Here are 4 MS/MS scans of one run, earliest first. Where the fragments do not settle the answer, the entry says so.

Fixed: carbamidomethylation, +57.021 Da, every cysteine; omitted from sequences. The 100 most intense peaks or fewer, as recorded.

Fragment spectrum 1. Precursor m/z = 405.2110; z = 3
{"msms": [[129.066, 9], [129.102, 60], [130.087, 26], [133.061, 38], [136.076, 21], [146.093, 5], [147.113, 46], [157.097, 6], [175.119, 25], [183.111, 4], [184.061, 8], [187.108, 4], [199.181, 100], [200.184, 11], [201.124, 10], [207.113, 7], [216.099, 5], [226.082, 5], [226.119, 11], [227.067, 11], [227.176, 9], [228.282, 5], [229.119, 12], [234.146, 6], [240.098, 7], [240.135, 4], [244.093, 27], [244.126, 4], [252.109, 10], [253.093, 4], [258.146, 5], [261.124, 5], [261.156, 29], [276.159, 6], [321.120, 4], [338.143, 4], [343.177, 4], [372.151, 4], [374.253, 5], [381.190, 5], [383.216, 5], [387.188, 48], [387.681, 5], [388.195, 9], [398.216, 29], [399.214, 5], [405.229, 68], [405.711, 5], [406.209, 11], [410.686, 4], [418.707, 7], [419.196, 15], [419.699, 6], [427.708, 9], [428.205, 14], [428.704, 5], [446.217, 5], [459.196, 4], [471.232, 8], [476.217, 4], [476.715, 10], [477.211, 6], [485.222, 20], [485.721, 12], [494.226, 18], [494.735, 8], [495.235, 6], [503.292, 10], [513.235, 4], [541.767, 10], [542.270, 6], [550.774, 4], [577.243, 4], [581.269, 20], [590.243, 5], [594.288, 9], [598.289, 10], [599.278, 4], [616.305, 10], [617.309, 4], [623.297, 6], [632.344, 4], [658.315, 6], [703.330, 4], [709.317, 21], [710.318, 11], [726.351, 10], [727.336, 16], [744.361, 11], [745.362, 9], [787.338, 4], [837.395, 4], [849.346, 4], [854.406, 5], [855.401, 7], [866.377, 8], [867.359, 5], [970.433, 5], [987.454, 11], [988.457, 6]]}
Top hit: no confident match
Observed mass: 1212.611 Da

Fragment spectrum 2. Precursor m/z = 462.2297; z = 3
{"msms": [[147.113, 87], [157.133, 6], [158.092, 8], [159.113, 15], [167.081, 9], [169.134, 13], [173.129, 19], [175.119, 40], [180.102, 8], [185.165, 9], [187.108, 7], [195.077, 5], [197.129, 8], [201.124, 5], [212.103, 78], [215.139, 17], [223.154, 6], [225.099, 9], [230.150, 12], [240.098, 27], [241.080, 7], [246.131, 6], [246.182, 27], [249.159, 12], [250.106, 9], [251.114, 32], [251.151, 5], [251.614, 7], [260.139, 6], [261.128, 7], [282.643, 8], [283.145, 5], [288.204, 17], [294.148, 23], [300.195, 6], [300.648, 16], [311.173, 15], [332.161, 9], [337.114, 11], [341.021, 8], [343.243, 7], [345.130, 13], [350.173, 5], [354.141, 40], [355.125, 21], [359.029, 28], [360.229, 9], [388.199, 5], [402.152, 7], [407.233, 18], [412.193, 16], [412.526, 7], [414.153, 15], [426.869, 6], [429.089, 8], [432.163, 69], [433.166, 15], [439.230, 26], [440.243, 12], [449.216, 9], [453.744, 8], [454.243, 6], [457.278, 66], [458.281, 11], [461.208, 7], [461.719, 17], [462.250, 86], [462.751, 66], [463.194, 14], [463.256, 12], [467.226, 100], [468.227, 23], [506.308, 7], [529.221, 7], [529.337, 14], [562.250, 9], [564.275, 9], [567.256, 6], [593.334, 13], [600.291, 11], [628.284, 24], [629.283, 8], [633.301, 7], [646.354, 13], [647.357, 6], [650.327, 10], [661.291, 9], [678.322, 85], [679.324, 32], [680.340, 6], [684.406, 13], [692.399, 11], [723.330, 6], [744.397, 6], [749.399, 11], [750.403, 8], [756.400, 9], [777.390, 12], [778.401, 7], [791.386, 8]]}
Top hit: unknown
Observed mass: 1383.667 Da

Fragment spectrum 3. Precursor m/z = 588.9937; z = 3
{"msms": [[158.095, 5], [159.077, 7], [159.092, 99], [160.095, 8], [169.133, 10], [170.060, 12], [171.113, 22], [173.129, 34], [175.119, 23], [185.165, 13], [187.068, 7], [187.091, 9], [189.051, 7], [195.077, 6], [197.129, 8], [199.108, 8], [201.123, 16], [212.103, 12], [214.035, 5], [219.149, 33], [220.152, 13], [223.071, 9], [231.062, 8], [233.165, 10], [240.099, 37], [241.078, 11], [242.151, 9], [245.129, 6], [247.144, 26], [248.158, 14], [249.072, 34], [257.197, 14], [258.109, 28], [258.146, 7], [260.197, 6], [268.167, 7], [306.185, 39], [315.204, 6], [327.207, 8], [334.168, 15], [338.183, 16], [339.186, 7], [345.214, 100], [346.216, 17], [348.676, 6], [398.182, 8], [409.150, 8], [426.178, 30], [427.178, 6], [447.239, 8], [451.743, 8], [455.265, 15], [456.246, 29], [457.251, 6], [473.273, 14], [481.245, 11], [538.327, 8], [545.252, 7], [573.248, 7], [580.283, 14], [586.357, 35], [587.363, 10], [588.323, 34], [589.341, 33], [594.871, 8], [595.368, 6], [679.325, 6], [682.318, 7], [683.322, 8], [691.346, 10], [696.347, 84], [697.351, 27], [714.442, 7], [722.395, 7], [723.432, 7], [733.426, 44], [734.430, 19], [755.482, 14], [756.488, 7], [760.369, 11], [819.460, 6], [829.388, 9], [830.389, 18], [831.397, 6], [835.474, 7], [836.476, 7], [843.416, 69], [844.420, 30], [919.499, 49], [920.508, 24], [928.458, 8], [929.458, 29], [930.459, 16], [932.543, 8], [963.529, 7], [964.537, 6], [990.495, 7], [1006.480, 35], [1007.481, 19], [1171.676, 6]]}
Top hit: not identified
Observed mass: 1763.959 Da
Some peaks fit a peptide that may have been co-isolated: EQWFLQPTK, 2+, precursor 588.80. Ions: y_2 248.16, b_2 258.11, y_3 345.21, y_4 473.27, y_5 586.36, y_6 733.43, y_7 919.50, b_7 929.46

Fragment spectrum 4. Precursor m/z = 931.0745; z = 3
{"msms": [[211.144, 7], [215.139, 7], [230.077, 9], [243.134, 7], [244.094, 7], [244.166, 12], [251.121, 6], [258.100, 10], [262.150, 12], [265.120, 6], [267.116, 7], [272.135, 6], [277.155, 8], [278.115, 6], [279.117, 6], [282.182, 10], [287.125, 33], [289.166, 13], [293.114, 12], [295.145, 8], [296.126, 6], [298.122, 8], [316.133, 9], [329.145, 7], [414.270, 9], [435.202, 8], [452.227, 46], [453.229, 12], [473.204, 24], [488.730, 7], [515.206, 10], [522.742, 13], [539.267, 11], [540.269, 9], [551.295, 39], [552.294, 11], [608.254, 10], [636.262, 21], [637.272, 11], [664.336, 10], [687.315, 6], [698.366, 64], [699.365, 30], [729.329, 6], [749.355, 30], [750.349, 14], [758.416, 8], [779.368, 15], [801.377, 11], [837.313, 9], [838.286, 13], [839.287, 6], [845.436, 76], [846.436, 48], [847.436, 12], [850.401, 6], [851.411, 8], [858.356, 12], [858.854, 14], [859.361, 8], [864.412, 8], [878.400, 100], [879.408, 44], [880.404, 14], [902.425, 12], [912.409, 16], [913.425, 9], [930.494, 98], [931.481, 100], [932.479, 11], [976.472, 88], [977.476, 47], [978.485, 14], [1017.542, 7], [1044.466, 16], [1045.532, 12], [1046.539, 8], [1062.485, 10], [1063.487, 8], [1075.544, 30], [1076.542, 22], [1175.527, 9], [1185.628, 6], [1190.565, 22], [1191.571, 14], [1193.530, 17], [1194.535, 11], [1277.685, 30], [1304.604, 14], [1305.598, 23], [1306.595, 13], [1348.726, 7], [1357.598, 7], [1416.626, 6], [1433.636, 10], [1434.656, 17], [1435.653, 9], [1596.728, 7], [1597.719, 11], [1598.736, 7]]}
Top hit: none found
Observed mass: 2790.202 Da

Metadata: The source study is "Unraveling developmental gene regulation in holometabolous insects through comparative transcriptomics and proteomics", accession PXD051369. Source organism: Bombyx mori. Sample details: material: whole animal; time: egg, freshly laid (white); stage: egg. Proteins were digested with trypsin. The measurements used Orbitrap Exploris 480 as the mass spectrometer and HCD for fragmentation.